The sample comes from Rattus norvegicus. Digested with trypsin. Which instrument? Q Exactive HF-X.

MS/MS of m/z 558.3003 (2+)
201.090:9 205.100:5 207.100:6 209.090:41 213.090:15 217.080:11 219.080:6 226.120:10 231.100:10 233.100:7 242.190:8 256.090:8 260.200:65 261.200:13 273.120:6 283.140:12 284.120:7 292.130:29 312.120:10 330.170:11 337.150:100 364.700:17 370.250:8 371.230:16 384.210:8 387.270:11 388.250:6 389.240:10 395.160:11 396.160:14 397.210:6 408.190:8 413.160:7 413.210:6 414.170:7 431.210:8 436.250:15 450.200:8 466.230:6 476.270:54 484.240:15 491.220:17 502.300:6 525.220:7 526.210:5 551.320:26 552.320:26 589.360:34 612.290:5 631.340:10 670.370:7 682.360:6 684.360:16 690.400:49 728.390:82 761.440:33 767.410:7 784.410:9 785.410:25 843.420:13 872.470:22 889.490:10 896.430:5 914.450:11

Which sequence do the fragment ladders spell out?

The precursor appears at m/z 558.3003 with charge 2+; its neutral mass is 1114.586 Da.

y ions read from the C-terminal end; the starting point is water plus a proton (19.018):
y2 260.200: +241.182 = maybe K + L/I; order not shown
y3 389.240: +129.040 = E
y4 476.270: +87.030 = S
y5 589.360: +113.090 = L/I
y6 690.400: +101.040 = T
y7 761.440: +71.040 = A
y8 889.490: +128.050 = Q
The whole peptide (MH+) lies 226.10 above the last y ion, matching maybe E + P; order not shown

These steps get as far as <226.10>QATLSE<241.182>, leaving the gaps open. L is written for L/I.

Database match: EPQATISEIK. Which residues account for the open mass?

EP accounts for the 226.10 gap (calc. 226.095).
IK accounts for the 241.182 gap (calc. 241.179).
Total: 1114.587 Da calculated, 1114.586 Da from the precursor.

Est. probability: 99%
Labelled peaks: 260.200 -> y(2) +IK; 389.240 -> y(3) +E; 476.270 -> y(4) +S; 589.360 -> y(5) +I; 690.400 -> y(6) +T; 761.440 -> y(7) +A; 889.490 -> y(8) +Q; 371.230 -> y(3)-18; 872.470 -> y(8)-17; 436.250 -> y(8)-18^2+; 209.090 -> b(2)-18; 337.150 -> b(3)-18; 408.190 -> b(4)-18; 217.080 -> int. SE; 226.120 -> int. PQ; 431.210 -> int. TISE